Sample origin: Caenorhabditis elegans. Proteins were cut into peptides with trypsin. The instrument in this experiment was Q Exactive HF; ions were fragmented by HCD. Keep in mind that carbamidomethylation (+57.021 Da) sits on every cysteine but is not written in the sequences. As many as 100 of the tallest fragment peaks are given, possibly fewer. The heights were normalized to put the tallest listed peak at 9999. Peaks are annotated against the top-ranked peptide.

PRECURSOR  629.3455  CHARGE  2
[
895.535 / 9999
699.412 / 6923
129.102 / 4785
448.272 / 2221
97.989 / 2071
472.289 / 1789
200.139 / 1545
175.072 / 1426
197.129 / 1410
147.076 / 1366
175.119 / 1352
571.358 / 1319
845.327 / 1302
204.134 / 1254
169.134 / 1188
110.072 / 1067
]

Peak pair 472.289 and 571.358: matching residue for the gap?
The gap is 99.069, which matches valine (V), residue mass 99.068.

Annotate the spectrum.
- 175.12: y1
- 472.29: y4
- 571.36: y5
- 699.41: y7
- 895.54: y9
- 448.27: y9++
- 175.07: b2
- 147.08: a2
- 169.13: int. PV-CO
- 197.13: int. PV

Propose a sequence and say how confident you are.
SSSTPVGAVPVTR (99%)

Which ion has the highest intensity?
It is y9 at m/z 895.535: the last 9 residues (PVGAVPVTR), charge 1+.

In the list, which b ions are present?
b2.

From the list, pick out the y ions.
y1, y4, y5, y7 and y9.

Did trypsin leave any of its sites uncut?
None present.